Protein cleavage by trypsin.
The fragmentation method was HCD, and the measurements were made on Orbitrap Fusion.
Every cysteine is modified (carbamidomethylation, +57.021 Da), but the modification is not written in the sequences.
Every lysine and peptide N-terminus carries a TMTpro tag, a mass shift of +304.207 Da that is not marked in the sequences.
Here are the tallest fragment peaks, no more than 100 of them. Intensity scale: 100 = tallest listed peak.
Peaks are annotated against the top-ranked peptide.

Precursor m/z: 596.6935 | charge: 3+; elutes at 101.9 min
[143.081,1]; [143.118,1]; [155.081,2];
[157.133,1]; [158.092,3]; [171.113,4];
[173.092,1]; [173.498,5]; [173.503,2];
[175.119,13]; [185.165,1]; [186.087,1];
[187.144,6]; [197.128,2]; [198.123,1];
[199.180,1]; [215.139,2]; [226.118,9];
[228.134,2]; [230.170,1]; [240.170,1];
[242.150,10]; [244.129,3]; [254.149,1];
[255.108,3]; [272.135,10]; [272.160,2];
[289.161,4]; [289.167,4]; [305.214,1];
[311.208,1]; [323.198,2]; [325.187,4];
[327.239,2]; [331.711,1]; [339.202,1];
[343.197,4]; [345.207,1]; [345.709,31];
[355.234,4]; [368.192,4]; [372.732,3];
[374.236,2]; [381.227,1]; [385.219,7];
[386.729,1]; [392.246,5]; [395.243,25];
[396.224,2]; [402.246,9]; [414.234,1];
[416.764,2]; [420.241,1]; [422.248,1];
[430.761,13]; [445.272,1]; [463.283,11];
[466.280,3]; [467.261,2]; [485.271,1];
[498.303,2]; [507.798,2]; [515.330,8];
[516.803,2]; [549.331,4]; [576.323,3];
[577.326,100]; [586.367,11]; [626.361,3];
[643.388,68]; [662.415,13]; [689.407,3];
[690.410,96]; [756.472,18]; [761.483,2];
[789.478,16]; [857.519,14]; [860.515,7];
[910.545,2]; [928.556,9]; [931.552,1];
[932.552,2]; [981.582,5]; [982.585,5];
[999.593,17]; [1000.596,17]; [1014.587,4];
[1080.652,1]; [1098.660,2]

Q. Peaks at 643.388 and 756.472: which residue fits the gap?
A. With a residue mass of 113.084, leucine or isoleucine (L/I) matches the gap of 113.084.

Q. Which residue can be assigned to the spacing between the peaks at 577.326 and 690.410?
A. A gap of 113.084 fits leucine or isoleucine (L/I), residue mass 113.084.

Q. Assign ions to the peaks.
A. y1 at 175.119, y2 at 289.161, y3 at 402.246, y4 at 515.330, y5 at 586.367, y6 at 643.388, y7 at 756.472, y8 at 857.519, y9 at 928.556, y10 at 999.593, y11 at 1098.660, y14 3+ at 466.280, b1 at 392.246, b2 at 463.283, b3 at 577.326, b4 at 690.410, b5 at 789.478, b6 at 860.515, b7 at 931.552, y1-NH3 at 158.092, y2-NH3 at 272.135, y3-NH3 at 385.219, y4-NH3 at 498.303, y6-NH3 at 626.361, y9-H2O at 910.545, y10-H2O at 981.582, y11-H2O at 1080.652, b2-H2O at 445.272, b8-H2O at 1014.587, a3 at 549.331, a4 at 662.415, a5 at 761.483, internal AA at 143.081, internal VA-CO at 143.118, internal AT-H2O at 155.081, internal VA at 171.113, internal AT at 173.092, internal AN at 186.087, internal TL-CO at 187.144, internal TL-H2O at 197.128, internal TL at 215.139, internal AAT-H2O at 226.118, internal NL at 228.134, internal VAA at 242.150, internal AAT at 244.129, internal TLG-H2O at 254.149, internal TLG at 272.160, internal VAAT at 343.197, internal LVAA at 355.234, cleaved tag at 305.214, b7 M+1 at 932.552, y10-H2O M+1 at 982.585, y10 M+1 at 1000.596

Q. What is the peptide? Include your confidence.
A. SANLVAATLGAILNR (prob. 99%)